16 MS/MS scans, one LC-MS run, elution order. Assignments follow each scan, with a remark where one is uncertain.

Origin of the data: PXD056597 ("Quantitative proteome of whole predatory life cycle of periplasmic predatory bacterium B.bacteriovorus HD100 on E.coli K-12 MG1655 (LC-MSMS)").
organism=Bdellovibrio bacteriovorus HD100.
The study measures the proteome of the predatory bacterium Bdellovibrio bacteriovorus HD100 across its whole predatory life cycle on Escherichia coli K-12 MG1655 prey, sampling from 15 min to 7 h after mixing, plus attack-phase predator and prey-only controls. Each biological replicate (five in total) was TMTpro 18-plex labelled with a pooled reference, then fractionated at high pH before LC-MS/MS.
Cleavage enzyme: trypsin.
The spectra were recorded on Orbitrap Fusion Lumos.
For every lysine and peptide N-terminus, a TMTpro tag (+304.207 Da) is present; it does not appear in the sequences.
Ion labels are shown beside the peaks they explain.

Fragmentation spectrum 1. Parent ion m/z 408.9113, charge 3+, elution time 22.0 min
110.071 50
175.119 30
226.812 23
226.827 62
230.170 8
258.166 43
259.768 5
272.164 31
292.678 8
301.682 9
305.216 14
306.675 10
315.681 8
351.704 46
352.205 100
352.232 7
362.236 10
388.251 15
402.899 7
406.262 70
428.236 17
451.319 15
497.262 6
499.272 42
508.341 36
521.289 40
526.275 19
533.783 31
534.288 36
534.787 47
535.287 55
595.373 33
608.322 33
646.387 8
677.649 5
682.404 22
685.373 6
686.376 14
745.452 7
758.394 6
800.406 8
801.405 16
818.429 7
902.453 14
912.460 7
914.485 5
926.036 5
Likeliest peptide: no confident match
Observed mass: 1223.712 Da

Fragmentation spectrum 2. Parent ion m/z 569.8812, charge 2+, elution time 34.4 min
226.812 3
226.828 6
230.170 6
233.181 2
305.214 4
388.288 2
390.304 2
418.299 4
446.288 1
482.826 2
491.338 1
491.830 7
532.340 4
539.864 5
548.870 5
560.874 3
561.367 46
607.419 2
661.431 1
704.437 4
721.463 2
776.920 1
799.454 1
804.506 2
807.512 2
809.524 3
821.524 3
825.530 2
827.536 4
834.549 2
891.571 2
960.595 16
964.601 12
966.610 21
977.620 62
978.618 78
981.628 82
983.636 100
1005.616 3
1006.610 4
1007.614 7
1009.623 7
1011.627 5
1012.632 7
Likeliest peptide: unassigned
Observed mass: 1137.748 Da

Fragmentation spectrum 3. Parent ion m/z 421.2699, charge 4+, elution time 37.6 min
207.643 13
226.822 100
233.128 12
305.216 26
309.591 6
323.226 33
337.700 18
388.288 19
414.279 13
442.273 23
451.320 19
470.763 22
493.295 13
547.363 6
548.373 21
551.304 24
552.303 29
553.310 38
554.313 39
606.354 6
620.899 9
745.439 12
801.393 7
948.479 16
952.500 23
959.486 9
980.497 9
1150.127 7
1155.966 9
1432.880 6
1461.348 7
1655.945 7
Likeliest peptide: unidentified
Observed mass: 1681.050 Da

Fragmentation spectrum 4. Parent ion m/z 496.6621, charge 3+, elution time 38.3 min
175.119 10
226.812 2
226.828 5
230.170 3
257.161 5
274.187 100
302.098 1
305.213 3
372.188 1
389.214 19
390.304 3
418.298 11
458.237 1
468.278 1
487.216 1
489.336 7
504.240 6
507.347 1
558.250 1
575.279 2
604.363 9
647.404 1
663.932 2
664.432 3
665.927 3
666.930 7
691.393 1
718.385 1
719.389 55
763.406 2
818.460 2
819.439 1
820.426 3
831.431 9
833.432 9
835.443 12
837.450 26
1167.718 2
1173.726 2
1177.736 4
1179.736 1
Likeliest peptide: not identified
Observed mass: 1486.964 Da

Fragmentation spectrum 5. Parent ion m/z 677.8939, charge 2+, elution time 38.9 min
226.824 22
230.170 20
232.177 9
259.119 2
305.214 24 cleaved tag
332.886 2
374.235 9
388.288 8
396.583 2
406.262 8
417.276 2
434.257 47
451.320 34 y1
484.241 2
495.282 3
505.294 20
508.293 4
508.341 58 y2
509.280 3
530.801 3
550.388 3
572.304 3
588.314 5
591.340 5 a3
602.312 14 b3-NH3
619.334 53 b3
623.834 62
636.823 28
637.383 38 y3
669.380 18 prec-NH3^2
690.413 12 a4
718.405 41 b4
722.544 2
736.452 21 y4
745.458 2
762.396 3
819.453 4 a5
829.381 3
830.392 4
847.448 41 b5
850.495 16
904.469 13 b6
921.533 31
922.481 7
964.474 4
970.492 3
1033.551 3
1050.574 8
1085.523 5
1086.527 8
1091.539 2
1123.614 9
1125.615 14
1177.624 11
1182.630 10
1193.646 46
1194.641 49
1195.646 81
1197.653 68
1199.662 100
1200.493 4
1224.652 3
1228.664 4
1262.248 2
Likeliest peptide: QGEVEGK
Match probability: 0.35
Alternatives: anything else [0.65]
Observed mass: 1353.773 Da

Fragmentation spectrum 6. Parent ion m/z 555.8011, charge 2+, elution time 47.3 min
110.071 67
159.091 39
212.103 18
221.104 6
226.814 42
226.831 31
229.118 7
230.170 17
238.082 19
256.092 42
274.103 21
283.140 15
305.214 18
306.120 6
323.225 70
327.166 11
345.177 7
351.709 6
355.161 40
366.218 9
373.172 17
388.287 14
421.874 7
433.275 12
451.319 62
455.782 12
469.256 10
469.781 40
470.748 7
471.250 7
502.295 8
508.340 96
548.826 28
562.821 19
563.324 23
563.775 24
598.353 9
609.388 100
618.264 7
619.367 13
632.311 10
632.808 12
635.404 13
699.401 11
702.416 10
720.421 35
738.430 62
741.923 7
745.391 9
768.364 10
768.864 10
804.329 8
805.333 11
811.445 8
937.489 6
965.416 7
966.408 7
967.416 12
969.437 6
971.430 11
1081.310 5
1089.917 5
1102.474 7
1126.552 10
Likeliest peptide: unassigned
Observed mass: 1109.588 Da

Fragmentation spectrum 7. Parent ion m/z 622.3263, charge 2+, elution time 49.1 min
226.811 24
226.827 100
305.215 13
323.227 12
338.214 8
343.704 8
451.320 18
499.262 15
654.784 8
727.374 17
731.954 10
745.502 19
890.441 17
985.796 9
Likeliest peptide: unidentified
Observed mass: 1242.638 Da

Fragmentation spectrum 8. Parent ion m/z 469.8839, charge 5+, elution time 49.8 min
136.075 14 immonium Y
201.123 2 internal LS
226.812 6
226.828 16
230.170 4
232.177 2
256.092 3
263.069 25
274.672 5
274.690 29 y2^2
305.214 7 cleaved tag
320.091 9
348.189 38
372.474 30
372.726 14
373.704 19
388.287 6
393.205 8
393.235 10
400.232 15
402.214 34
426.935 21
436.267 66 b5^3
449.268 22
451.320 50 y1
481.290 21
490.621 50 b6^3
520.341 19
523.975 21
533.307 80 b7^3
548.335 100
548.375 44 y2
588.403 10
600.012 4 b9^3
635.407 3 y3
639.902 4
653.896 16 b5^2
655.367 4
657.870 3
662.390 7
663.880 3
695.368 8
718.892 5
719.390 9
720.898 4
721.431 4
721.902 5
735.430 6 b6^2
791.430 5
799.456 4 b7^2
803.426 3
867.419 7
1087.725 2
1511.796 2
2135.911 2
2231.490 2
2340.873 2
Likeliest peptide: RKEFHYQLSPK
Match probability: 0.80
Alternatives: anything else [0.20]
Observed mass: 2344.383 Da

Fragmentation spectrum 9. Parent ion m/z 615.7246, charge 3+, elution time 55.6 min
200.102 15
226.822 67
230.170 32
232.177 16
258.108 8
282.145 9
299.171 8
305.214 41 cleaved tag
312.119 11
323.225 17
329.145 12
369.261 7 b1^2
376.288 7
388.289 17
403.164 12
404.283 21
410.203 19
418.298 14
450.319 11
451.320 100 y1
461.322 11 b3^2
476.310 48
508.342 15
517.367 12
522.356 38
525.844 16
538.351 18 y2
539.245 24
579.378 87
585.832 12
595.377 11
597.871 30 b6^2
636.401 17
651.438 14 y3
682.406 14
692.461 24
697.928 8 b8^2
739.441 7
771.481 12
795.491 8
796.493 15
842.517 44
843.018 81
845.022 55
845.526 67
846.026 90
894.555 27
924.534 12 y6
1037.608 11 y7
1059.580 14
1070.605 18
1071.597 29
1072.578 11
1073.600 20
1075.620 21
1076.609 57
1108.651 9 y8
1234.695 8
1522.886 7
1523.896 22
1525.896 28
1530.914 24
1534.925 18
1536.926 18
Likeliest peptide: KALTGDLSK
Match probability: 0.80
Alternatives: anything else [0.20]
Observed mass: 1844.152 Da

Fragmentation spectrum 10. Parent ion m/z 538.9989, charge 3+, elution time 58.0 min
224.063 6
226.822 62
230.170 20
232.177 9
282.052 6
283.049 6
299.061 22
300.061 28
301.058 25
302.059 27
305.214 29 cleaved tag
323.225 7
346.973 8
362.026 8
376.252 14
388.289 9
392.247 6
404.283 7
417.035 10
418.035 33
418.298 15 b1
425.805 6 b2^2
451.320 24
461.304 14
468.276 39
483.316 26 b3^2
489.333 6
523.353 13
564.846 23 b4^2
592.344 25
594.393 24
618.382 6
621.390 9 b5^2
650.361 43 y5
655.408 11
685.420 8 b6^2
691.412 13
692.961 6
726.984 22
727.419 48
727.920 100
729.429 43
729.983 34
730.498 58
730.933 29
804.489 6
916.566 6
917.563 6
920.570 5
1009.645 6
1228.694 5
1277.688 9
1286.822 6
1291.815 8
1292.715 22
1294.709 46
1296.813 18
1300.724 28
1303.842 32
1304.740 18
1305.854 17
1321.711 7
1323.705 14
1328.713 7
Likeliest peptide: LKDYIQAR
Match probability: 0.80
Alternatives: anything else [0.20]
Observed mass: 1613.975 Da

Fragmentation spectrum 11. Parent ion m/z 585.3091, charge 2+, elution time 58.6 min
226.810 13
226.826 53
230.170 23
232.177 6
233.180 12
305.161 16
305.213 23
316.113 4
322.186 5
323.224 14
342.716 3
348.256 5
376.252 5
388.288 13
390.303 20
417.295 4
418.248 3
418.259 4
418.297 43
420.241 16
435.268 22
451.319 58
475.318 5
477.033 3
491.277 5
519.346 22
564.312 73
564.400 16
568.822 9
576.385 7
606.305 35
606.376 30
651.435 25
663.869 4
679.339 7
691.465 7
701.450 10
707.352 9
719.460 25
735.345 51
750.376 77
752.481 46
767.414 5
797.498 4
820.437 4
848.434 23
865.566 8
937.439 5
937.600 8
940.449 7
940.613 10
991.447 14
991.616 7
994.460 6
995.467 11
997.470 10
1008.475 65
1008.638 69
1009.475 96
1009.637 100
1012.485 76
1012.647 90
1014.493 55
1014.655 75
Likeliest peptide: none found
Observed mass: 1168.604 Da

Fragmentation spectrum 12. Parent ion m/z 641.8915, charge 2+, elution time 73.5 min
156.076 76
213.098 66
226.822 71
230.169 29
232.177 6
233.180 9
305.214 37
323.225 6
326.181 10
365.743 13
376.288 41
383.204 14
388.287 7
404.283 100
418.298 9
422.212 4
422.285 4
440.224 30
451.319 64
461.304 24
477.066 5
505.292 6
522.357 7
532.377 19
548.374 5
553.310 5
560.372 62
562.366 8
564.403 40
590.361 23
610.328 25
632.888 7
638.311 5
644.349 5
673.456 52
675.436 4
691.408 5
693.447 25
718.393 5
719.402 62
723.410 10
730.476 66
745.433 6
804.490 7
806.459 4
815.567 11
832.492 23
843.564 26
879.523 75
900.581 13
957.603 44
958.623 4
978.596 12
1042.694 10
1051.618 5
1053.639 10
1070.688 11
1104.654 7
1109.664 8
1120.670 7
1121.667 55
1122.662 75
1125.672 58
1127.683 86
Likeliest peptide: unidentified
Observed mass: 1281.768 Da

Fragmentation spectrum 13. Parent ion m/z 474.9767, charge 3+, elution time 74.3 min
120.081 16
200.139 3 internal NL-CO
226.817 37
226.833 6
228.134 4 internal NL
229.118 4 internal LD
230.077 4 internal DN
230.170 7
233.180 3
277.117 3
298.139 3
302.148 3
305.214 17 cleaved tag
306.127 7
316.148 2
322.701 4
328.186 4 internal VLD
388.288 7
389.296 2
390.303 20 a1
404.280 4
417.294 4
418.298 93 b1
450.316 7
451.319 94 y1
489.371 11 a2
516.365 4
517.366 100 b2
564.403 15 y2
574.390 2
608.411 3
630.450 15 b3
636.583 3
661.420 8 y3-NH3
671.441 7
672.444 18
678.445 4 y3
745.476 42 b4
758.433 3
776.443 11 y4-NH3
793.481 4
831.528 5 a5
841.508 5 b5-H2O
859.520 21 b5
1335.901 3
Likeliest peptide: IVLDNLK
Match probability: 0.85
Alternatives: LVLDNLK [0.05]
Leucine and isoleucine cannot be told apart here.
PTMs: only the fixed ones; Molecular formula: C53[13C]14H117N11[15N]4O17; Precursor error: -1.4 ppm; Bonds covered: 6 of 6; Observed mass: 1421.908 Da; Residues whose order the peaks leave open: none

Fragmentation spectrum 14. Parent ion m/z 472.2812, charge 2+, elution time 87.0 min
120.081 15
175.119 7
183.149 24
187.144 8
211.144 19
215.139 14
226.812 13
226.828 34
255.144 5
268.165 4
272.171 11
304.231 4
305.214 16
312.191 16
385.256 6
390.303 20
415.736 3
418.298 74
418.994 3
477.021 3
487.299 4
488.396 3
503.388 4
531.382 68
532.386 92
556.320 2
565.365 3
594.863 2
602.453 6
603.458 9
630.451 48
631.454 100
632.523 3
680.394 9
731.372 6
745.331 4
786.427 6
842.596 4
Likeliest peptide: not identified
Observed mass: 942.548 Da

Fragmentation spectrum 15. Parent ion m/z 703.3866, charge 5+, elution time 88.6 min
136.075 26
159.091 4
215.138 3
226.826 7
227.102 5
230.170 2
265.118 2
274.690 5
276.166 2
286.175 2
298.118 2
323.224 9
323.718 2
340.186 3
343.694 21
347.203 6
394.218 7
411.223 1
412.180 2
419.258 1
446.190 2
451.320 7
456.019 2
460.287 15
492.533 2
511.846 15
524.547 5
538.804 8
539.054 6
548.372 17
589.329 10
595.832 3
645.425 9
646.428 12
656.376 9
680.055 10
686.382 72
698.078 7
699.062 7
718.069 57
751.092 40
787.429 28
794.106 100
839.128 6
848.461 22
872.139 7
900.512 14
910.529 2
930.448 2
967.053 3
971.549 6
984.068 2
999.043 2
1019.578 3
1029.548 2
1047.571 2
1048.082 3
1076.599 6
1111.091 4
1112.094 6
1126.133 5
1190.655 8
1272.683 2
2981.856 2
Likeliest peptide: unidentified
Observed mass: 3511.897 Da

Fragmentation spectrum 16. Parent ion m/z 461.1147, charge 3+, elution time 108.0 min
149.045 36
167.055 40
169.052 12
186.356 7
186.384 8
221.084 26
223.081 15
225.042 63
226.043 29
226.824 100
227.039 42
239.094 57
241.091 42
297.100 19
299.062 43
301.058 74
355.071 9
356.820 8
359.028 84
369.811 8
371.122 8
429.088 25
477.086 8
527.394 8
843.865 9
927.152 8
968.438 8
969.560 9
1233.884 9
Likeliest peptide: no confident match
Observed mass: 1380.322 Da